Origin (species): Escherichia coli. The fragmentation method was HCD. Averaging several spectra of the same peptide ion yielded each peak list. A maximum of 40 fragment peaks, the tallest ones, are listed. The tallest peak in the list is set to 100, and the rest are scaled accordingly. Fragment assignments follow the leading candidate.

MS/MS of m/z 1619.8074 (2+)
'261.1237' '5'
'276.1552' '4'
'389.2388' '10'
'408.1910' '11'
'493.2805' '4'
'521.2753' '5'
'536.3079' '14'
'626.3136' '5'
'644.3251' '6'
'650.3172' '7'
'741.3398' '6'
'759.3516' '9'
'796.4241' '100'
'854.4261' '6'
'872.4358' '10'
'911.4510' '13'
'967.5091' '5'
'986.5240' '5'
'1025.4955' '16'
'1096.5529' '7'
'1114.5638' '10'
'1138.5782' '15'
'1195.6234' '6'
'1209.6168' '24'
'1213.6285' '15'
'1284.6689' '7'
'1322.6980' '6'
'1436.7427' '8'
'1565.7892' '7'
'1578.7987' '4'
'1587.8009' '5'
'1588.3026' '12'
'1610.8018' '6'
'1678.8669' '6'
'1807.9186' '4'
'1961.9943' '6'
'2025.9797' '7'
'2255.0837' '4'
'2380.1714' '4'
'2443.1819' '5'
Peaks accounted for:
261.1237: internal PY
276.1552: y2
389.2388: y3
408.1910: internal PYF
521.2753: internal PYFI
536.3079: y4
626.3136: b6-H2O
644.3251: b6
650.3172: internal PYFIE
741.3398: b7-H2O
759.3516: b7
796.4241: y6
854.4261: b8-H2O
872.4358: b8
911.4510: y7
967.5091: b9-H2O
1025.4955: y8
1096.5529: b10-H2O
1114.5638: b10
1138.5782: y9
1195.6234: b11-H2O
1209.6168: y10
1213.6285: b11
1284.6689: b12
1322.6980: y11
1436.7427: y12
1565.7892: y13
1587.8009: parent-CH4SO++
1588.3026: parent-CH4SO++ iso1
1610.8018: parent-H2O++
1678.8669: y14
1807.9186: y15
1961.9943: y17-CH4SO
2025.9797: y17
2443.1819: b22
Best hit: ELGTKDDLLEVAM[+15.9949]ELENIALNDPYFIEK
Match probability: 99%
PTMs: oxidation on M13 | Chemical formula: C144H228N32O50S | Matched intensity: 95% | Protein's organism: Escherichia coli | Order taken from the database: E1-D6, L9-E10, P23-Y24, E27-K28